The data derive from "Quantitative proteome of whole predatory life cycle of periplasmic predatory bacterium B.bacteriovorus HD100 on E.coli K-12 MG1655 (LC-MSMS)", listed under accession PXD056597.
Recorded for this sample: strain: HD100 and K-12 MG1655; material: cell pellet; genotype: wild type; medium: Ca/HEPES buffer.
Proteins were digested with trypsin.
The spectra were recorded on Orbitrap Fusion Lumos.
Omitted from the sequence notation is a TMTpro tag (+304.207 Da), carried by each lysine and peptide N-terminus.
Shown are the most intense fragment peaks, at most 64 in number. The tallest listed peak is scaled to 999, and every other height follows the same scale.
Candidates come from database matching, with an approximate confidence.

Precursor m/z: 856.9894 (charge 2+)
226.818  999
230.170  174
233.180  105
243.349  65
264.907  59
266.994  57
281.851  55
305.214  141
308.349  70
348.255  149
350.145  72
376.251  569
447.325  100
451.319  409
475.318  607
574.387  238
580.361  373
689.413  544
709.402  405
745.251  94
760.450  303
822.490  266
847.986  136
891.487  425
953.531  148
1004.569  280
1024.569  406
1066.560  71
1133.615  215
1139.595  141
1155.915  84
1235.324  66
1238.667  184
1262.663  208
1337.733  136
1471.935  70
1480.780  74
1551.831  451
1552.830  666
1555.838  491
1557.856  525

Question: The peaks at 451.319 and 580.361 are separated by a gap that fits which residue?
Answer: Spacing 129.042 -> glutamate (E), residue mass 129.043.

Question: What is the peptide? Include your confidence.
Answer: AVVDAMIEEK - very strong

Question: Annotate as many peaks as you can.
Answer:
- 475.318: b2
- 376.251: b1
- 689.413: b4
- 891.487: b6
- 451.319: y1
- 1024.569: y6
- 709.402: y3
- 580.361: y2
- 760.450: b5
- 1004.569: b7
- 822.490: y4
- 574.387: b3
- 1133.615: b8
- 1262.663: b9
- 1238.667: y8
- 348.255: a1
- 953.531: y5
- 1139.595: y7
- 305.214: whole tag
- 1337.733: y9
- 847.986: parent-H2O²⁺
- 447.325: a2

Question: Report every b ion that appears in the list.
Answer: b1, b2, b3, b4, b5, b6, b7, b8 and b9.

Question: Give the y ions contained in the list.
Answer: y1, y2, y3, y4, y5, y6, y7, y8 and y9.

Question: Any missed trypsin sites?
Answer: None present.